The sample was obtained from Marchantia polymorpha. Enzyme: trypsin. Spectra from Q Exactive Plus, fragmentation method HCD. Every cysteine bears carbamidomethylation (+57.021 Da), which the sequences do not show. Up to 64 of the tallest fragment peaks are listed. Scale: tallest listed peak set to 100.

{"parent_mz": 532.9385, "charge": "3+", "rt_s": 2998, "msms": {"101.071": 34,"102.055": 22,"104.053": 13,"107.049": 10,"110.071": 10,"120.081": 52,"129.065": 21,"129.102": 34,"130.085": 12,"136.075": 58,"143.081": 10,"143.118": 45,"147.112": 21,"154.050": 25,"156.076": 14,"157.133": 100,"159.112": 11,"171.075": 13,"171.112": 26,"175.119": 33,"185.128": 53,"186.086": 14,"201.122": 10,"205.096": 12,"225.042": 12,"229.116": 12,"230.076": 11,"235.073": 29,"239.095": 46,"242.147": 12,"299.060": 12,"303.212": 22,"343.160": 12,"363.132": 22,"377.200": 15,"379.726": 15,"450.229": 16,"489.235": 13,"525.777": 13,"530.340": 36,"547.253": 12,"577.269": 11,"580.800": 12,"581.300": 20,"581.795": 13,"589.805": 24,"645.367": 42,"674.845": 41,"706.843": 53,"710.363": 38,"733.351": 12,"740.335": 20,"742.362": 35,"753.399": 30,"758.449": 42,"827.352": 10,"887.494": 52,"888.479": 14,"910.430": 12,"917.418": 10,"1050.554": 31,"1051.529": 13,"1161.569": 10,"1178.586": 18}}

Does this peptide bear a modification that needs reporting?
Yes, record oxidation on M4.

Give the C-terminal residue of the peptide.
Lysine, symbol K.

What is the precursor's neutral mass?
1595.794 Da [(m/z − 1.00728) × 3].

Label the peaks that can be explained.
imm(Q) at 101.071; imm(E) at 102.055; imm(M) at 104.053; y1-H2O at 129.102; y1-NH3 at 130.085; imm(Y) at 136.075; y1 at 147.112; a2 at 157.133; b2 at 185.128; int LD-CO at 201.122; int LD at 229.116; int DN at 230.076; int SM[Oxidation] at 235.073; y2 at 303.212; int LDN at 343.160; int SM[Oxidation]Q at 363.132; y6^2 at 379.726; y8^2 at 525.777; y4 at 530.340; b5 at 547.253; y9-H2O^2 at 580.800; y9-NH3^2 at 581.300; y9^2 at 589.805; y5 at 645.367; y11-CH4SO^2 at 674.845; y11^2 at 706.843; y12-CH4SO^2 at 710.363; y12-H2O^2 at 733.351; y12^2 at 742.362; y6 at 758.449; y7 at 887.494; y8 at 1050.554

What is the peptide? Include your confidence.
LASM[Oxidation]QYELDNIRK
Certainty: high, 99%

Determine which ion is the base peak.
The peak at m/z 157.133 is the ion a2, which here means the first 2 residues (LA), charge 1+, minus CO.

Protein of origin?
Uncharacterized protein (AXG93_2018s1320, A0A176WFB4), residues 689 to 701 (shared; other genes: 1).

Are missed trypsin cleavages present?
Missed cleavage count: 1; located after R12.